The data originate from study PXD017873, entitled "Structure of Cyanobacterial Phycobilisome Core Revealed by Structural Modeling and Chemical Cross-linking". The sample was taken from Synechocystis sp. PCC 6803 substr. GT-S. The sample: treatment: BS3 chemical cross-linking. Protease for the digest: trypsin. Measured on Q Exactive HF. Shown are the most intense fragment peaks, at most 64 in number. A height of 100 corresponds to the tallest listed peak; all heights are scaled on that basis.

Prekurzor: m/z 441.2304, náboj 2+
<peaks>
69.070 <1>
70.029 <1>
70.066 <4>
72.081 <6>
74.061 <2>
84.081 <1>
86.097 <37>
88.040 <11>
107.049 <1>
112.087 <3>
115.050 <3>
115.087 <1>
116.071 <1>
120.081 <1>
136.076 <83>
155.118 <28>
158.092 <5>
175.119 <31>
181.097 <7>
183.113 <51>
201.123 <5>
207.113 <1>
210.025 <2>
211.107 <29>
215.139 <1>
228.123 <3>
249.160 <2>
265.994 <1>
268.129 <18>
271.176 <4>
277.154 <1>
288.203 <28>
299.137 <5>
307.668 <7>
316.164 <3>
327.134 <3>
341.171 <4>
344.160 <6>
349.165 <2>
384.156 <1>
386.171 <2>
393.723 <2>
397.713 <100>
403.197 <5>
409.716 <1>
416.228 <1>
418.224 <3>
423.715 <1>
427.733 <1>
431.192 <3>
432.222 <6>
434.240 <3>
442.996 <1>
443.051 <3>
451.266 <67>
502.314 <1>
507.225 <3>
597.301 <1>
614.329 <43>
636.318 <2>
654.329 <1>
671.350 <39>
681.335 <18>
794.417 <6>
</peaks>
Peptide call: D(-18.01)IGYYLR, probability 90%
PTMs: dehydration on D1; Molecular formula: C42H60N10O11; Calculated monoisotopic mass: 880.4443 Da; Share of listed intensity explained: 66%; Cleavages seen: 5 of 6; From protein: C-phycocyanin alpha subunit (cpcA, Q54715); Location: 87-93; Protein's organism: Synechocystis sp.; Order not shown by the fragments: D1-I2
What each peak is:
70.03	a1
86.10	immonium L/I
112.09	immonium R-NH3
136.08	immonium Y
158.09	y1-NH3
175.12	y1
183.11	a2
211.11	b2
249.16	int. YL-CO
268.13	b3
271.18	y2-NH3
277.15	int. YL
288.20	y2
299.14	int. YY-CO
307.67	y4^2
327.13	int. YY
384.16	int. GYY
403.20	a4
431.19	b4
432.22	prec-H2O^2
434.24	y3-NH3
451.27	y3
597.30	y4-NH3
614.33	y4
654.33	y5-NH3
671.35	y5